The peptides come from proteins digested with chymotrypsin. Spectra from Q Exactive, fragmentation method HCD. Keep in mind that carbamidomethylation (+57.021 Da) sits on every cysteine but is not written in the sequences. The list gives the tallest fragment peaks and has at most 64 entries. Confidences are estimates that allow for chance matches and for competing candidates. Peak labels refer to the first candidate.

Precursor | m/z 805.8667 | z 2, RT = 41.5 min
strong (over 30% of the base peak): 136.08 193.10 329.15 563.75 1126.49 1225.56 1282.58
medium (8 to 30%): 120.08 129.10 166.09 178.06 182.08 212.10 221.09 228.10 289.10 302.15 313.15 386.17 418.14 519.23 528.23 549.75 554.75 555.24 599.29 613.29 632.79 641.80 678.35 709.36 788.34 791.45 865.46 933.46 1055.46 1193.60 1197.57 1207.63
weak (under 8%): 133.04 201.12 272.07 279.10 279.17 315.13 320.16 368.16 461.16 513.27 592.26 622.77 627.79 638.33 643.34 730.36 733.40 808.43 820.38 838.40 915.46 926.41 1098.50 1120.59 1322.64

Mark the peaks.
166.09 [y1 +F], 329.15 [y2 +Y], 386.17 [y3 +G], 1193.60 [y11], 1322.64 [y12 +E], 289.10 [b2 +CQ], 418.14 [b3 +E], 926.41 [b8], 1055.46 [b9 +E], 528.23 [b9++], 1126.49 [b10 +A], 563.75 [b10++], 1225.56 [b11 +V], 613.29 [b11++], 1282.58 [b12 +G], 641.80 [b12++], 272.07 [b2-NH3], 519.23 [b9-H2O++], 554.75 [b10-H2O++], 555.24 [b10-NH3++], 632.79 [b12-H2O++], 133.04 [a1], 1098.50 [a10], 1197.57 [a11], 193.10 [int(GY-CO)], 221.09 [int(GY)], 320.16 [int(VGY)], 120.08 [imm. F], 136.08 [imm. Y]

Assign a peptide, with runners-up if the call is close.
CQEPRGPTEAVGYF
Estimated confidence: very high, 99%
Lower-ranked matches: none

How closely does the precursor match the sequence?
A theoretical m/z of 805.8670 puts the error at -0.4 ppm.